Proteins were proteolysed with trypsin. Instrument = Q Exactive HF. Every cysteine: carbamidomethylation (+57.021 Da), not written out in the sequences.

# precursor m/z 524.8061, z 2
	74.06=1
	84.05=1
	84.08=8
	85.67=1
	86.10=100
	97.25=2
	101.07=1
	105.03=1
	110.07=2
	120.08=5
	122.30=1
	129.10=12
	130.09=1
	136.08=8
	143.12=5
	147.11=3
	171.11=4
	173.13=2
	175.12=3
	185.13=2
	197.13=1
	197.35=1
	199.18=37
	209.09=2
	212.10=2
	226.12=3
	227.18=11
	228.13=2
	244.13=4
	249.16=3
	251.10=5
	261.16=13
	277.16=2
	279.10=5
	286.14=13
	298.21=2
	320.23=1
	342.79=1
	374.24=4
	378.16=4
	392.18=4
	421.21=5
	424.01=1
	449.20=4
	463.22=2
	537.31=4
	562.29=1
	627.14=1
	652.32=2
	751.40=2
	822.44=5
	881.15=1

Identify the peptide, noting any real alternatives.
LIAVDYLNK
Certainty: almost certain, 99%

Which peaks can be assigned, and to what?
84.08 -> imm. K-NH3, 86.10 -> imm. L/I, 129.10 -> y1-H2O, 130.09 -> y1-NH3, 136.08 -> imm. Y, 143.12 -> internal AV-CO, 147.11 -> y1, 171.11 -> internal AV, 185.13 -> internal IA, 199.18 -> a2, 227.18 -> b2, 228.13 -> internal LN, 244.13 -> y2-NH3, 249.16 -> internal YL-CO, 251.10 -> internal DY-CO, 261.16 -> y2, 277.16 -> internal YL, 279.10 -> internal DY, 286.14 -> internal AVD, 298.21 -> b3, 374.24 -> y3, 378.16 -> internal VDY, 392.18 -> internal DYL, 449.20 -> internal AVDY, 537.31 -> y4, 751.40 -> y6, 822.44 -> y7

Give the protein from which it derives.
Alpha-2-HS-glycoprotein (Ahsg, P24090, Rattus norvegicus), residues 42 to 50.

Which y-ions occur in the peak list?
y1, y2, y3, y4, y6 and y7.

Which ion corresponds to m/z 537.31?
m/z 537.31 is identified as y4, representing the last 4 residues (YLNK), charge 1+.